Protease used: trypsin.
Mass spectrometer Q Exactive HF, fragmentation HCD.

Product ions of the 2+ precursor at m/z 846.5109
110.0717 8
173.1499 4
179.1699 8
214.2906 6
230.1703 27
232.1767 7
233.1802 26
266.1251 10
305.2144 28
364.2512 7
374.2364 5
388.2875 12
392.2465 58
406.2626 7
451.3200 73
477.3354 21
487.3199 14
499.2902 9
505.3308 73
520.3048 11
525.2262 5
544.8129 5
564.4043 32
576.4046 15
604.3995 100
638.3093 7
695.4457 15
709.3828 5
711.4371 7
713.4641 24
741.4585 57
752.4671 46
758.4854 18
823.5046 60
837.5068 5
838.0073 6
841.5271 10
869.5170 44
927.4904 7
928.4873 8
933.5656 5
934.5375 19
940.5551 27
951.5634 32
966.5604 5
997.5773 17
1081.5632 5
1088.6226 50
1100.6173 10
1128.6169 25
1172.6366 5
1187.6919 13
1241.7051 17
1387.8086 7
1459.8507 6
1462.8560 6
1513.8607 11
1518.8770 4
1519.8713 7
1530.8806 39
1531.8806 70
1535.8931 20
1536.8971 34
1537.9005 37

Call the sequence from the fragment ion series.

The neutral mass is 1691.007 Da for the 2+ precursor at m/z 846.5109.

y ions in order from the C-terminus, measured from water plus a proton (19.018):
y1 451.3200: +432.3022 = K(+304.21)
y2 564.4043: +113.0843 = L/I
y3 695.4457: +131.0414 = M
y4 752.4671: +57.0214 = G
y5 823.5046: +71.0375 = A
y6 951.5634: +128.0588 = Q
y7 1088.6226: +137.0592 = H
y8 1187.6919: +99.0693 = V
Last y ion to whole peptide (MH+): 504.32 = a gap that could be L/I + S, or T + V, after taking off the terminal +304.21

We read the b series from the N-terminus, starting from a proton (1.007):
b1 392.2465: +391.2392 = S with the terminal +304.21
b2 505.3308: +113.0843 = L/I
b3 604.3995: +99.0687 = V
b4 741.4585: +137.0590 = H
b5 869.5170: +128.0585 = Q
b6 940.5551: +71.0381 = A
b7 997.5773: +57.0222 = G
b8 1128.6169: +131.0396 = M
b9 1241.7051: +113.0882 = L/I
Step from the last b ion to MH+ less water: 432.30 = K(+304.21)

The match is the peptide [TMTpro]-SIVHQAGMLK[TMTpro]. Its calculated mass is 1691.005 Da. The masses do not tell L from I, so that choice is not read from the ladders.

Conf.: confident, 99%
Annotated peaks: 110.07 is imm H, 266.13 is internal HQ, 305.21 is intact tag, 364.25 is a1, 392.25 is b1, 451.32 is y1, 477.34 is a2, 487.32 is b2-H2O, 499.29 is b7++, 505.33 is b2, 544.81 is y7++, 564.40 is y2, 576.40 is a3, 604.40 is b3, 695.45 is y3, 713.46 is a4, 741.46 is b4, 752.47 is y4, 823.50 is y5, 837.51 is parent-H2O++, 838.01 is parent-H2O++ 13C, 841.53 is a5, 869.52 is b5, 934.54 is y6-NH3, 940.56 is b6, 951.56 is y6, 997.58 is b7, 1088.62 is y7, 1100.62 is a8, 1128.62 is b8, 1187.69 is y8, 1241.71 is b9